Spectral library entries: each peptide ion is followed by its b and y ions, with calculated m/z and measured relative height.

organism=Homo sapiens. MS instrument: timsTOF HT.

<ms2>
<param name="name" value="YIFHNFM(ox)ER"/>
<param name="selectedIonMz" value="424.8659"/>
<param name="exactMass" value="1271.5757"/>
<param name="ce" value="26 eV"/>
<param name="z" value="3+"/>
<MZ>425.187 451.197 498.721 598.265 712.308 849.367</MZ>
<intensity>41.6 53.6 100.0 78.4 29.6 29.6</intensity>
<ann>"y6^2" "y3" "y7^2" "y4" "y5" "y6"</ann>
</ms2>

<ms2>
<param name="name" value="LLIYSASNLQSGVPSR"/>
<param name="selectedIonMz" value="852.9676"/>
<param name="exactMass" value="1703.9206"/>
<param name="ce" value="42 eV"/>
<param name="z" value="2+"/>
<MZ>262.151 359.204 458.272 515.294 602.326 661.392 730.384 748.424 843.468 862.467 957.511 975.551 1044.543 1103.609 1115.580 1247.663 1346.731</MZ>
<intensity>23.6 100.0 23.6 14.9 40.4 13.9 13.5 61.0 49.0 16.8 18.3 21.2 19.7 14.9 20.7 19.7 21.2</intensity>
<ann>"y2" "y3" "y4" "y5" "y6" "b6" "y7" "b7" "y8" "b8" "y9" "b9" "y10" "b10" "y11" "b12" "b13"</ann>
</ms2>

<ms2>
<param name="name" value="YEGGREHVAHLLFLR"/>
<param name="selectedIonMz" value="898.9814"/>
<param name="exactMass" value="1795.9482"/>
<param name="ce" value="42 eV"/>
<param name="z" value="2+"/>
<MZ>661.440 692.300 869.536 928.427 968.604 1105.663</MZ>
<intensity>46.8 90.3 54.8 100.0 45.2 45.2</intensity>
<ann>"y5" "b6" "y7" "b8" "y8" "y9"</ann>
</ms2>

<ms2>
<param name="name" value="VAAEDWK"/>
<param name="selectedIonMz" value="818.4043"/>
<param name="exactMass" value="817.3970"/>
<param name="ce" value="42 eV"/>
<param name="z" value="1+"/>
<MZ>333.192 448.219 577.262 648.299 672.299</MZ>
<intensity>100.0 78.6 85.7 69.6 64.3</intensity>
<ann>"y2" "y3" "y4" "y5" "b6"</ann>
</ms2>

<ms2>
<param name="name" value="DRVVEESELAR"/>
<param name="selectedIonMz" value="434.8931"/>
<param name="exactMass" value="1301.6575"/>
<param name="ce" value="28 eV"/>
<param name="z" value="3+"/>
<MZ>246.156 272.135 359.240 371.204 470.272 488.283 575.315 599.315 704.357 728.357 944.432</MZ>
<intensity>50.5 42.7 100.0 75.7 45.6 45.6 52.4 46.6 30.1 44.7 33.0</intensity>
<ann>"y2" "b2" "y3" "b3" "b4" "y4" "y5" "b5" "y6" "b6" "b8"</ann>
</ms2>

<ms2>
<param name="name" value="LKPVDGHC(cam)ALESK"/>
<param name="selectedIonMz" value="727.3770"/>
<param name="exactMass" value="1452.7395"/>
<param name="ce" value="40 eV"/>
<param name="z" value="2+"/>
<MZ>234.145 363.187 476.271 547.309 553.334 707.339 844.398 901.420 1016.447 1115.515 1212.568</MZ>
<intensity>47.6 100.0 64.7 33.3 23.8 93.3 48.6 29.5 83.8 41.9 60.9</intensity>
<ann>"y2" "y3" "y4" "y5" "b5" "y6" "y7" "y8" "y9" "y10" "y11"</ann>
</ms2>

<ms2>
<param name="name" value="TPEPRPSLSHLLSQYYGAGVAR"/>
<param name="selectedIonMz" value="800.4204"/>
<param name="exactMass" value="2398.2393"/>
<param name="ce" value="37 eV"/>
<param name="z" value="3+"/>
<MZ>402.246 530.305 551.786 581.304 608.328 649.349 664.870 693.368 708.386 772.415 853.947 856.431 935.478 965.505 984.490 1071.522 1102.564 1184.606 1297.690</MZ>
<intensity>37.8 30.4 100.0 33.8 43.9 35.1 94.6 53.4 83.8 32.4 83.1 31.1 65.5 25.0 28.4 20.9 20.9 19.6 21.6</intensity>
<ann>"y4" "y6" "b10^2" "b5" "b11^2" "y12^2" "b12^2" "y7" "b13^2" "b14^2" "b15^2" "y8" "b16^2" "b9" "y9" "y10" "b10" "y11" "y12"</ann>
</ms2>

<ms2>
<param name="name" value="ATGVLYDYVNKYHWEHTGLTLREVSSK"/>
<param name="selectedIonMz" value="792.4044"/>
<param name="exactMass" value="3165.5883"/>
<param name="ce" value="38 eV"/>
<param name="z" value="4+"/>
<MZ>329.182 442.266 605.329 664.370 821.931 890.460 919.521 971.992 1036.040 1089.626 1093.061 1142.595 1224.626 1281.640 1456.775</MZ>
<intensity>98.8 93.0 80.2 88.4 60.4 100.0 76.8 40.7 66.3 41.9 60.4 55.8 58.2 73.2 39.5</intensity>
<ann>"b4" "b5" "b6" "y12^2" "y14^2" "y15^2" "y8" "y16^2" "y17^2" "y10" "y18^2" "y19^2" "b11" "y21^2" "y13"</ann>
</ms2>

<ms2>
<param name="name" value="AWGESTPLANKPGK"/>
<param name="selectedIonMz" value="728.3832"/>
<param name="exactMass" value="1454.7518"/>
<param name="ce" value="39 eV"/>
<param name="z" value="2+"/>
<MZ>258.124 301.187 315.145 429.282 444.188 543.325 614.362 632.267 727.446 824.499 842.404 925.547 1012.579 1027.484 1141.621 1198.643</MZ>
<intensity>100.0 66.4 89.7 36.5 44.8 40.2 36.5 34.6 49.5 81.3 28.0 41.1 94.4 72.0 37.4 27.1</intensity>
<ann>"b2" "y3" "b3" "y4" "b4" "y5" "y6" "b6" "y7" "y8" "b8" "y9" "y10" "b10" "y11" "y12"</ann>
</ms2>

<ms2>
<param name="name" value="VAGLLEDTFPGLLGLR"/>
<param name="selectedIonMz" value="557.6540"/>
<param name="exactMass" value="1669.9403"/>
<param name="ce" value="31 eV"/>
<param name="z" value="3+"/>
<MZ>341.218 458.309 628.414 725.467 799.420 1088.610</MZ>
<intensity>75.0 59.1 100.0 87.5 45.5 95.5</intensity>
<ann>"b4" "y4" "y6" "y7" "b8" "y10"</ann>
</ms2>

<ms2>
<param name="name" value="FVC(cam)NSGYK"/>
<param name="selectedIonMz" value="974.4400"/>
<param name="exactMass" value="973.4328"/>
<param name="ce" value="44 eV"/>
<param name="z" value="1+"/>
<MZ>407.175 454.230 608.250 728.303 828.334</MZ>
<intensity>56.6 36.8 36.8 100.0 59.4</intensity>
<ann>"b3" "y4" "b5" "y6" "b7"</ann>
</ms2>

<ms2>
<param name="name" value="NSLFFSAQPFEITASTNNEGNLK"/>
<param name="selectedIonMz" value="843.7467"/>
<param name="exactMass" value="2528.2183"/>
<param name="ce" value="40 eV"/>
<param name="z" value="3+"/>
<MZ>315.166 609.303 674.347 696.335 788.390 889.437 895.431 976.469 1047.506 1148.554 1268.595</MZ>
<intensity>65.1 53.5 38.4 41.9 52.3 72.1 47.7 100.0 74.4 59.3 46.5</intensity>
<ann>"b3" "b5" "y6" "b6" "y7" "y8" "b8" "y9" "y10" "y11" "b11"</ann>
</ms2>

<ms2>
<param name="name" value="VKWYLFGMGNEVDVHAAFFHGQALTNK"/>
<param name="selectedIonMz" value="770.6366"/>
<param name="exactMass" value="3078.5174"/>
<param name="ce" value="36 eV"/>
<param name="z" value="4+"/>
<MZ>414.250 652.841 690.397 731.405 828.418 837.466 868.464 894.487 942.474 1015.532 1028.006 1196.592 1304.675</MZ>
<intensity>33.1 39.7 30.5 29.8 100.0 30.5 29.8 21.9 51.0 37.7 55.6 28.5 28.5</intensity>
<ann>"b3" "y12^2" "b5" "y7" "y15^2" "b6" "y8" "b7" "y17^2" "y9" "y19^2" "b10" "y12"</ann>
</ms2>

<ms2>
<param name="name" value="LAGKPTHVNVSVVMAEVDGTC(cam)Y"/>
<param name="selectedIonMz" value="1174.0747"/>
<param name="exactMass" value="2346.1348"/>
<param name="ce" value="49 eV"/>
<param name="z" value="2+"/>
<MZ>500.181 615.208 843.319 918.516 1017.584 1203.684</MZ>
<intensity>66.1 98.3 52.5 98.3 100.0 71.2</intensity>
<ann>"y4" "y5" "y7" "b9" "b10" "b12"</ann>
</ms2>